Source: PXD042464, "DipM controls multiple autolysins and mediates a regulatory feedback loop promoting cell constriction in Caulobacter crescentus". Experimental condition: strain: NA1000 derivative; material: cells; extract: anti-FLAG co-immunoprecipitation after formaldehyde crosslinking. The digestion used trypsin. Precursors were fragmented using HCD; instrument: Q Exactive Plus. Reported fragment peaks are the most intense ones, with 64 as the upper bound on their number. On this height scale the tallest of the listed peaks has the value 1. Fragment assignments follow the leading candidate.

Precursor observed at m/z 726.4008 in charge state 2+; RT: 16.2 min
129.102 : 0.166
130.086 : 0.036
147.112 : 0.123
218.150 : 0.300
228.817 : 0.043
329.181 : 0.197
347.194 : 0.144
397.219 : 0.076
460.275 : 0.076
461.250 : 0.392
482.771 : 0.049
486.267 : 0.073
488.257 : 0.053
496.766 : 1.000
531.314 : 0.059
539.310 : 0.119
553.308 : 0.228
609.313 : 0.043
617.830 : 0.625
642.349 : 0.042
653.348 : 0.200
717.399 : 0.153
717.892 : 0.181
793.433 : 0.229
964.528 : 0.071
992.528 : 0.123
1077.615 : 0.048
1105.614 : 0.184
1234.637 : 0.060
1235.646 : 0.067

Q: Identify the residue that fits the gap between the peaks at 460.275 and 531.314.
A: Peak-to-peak difference 71.039; matches alanine (A), residue mass 71.037.

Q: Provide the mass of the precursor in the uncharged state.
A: In daltons, 1450.787, from (m/z − 1.00728) × 2.

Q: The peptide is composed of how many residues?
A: 13 residues.

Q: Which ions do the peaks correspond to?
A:
y1 +K	147.11
y2 +A	218.15
y3 +E	347.19
y4 +I	460.28
y5 +A	531.31
b4	486.27
b7 +GLH	793.43
b7++	397.22
b8++ +Q	461.25
b9 +A	992.53
b9++	496.77
b10 +I	1105.61
b10++	553.31
b11++ +E	617.83
b12++ +A	653.35
y1-H2O	129.10
y1-NH3	130.09
y3-H2O	329.18
y6-NH3	642.35
b9-NH3++	488.26
b11-NH3++	609.31
a9	964.53
a10	1077.62
parent-H2O++	717.40
parent-NH3++	717.89

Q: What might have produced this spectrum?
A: RLSEGLHQAIEAK (confidence 99%)

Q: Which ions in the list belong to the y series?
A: y1, y2, y3, y4 and y5.

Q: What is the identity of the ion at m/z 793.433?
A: What appears at m/z 793.433 is b7, namely the first 7 residues (RLSEGLH), charge 1+.

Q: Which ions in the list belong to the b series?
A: b4, b7, b8, b9, b10, b11 and b12.